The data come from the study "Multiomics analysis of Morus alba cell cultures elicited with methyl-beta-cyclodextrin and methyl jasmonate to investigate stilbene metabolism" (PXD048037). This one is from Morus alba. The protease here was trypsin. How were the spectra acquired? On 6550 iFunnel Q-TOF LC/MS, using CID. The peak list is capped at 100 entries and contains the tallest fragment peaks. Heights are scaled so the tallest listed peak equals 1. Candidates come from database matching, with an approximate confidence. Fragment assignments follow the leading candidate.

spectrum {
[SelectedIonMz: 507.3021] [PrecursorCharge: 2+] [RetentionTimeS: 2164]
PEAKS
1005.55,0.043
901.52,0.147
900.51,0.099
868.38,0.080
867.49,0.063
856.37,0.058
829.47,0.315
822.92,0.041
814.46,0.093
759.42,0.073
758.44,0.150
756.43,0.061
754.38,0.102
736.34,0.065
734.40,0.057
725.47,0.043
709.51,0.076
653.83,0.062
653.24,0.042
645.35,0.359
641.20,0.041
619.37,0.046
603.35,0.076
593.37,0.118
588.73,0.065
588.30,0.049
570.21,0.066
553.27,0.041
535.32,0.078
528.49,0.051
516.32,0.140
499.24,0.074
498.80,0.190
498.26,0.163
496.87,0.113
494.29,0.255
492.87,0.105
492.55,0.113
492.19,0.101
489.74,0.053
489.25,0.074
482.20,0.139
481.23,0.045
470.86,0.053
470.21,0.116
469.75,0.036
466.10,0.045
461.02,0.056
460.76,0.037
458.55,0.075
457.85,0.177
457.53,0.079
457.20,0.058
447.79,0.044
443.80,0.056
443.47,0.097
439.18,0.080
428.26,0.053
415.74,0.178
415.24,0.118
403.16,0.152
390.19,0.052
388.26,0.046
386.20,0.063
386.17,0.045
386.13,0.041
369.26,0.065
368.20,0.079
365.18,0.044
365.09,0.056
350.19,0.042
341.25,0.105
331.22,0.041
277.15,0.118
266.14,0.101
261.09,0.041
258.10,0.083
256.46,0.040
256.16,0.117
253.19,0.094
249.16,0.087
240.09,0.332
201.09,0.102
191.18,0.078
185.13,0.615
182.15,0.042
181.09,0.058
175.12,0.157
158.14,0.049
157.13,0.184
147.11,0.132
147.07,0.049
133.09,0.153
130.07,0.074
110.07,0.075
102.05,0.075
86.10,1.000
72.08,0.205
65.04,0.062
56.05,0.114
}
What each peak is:
y(1) +K 147.11
y(3) +QI 388.26
y(4) +Q 516.32
y(5) +E 645.35
y(6) +L 758.44
y(7) +A 829.47
y(7)^2 415.24
y(8) +A 900.51
b(2) +IA 185.13
b(3) +A 256.16
b(8) 867.49
a(2) 157.13
precursor-NH3^2 498.80
EQQ internal 386.17
imm L/I 86.10
imm E 102.05
Top hit: IAALEQQIK [near certain]
Formula: C45H80N12O14; Monoisotopic mass: 1012.5917 Da; Explained intensity: 34%; Bonds covered: 7 of 8; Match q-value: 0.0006; Protein: acetyl-CoA carboxytransferase (L484_023614, W9RPK5)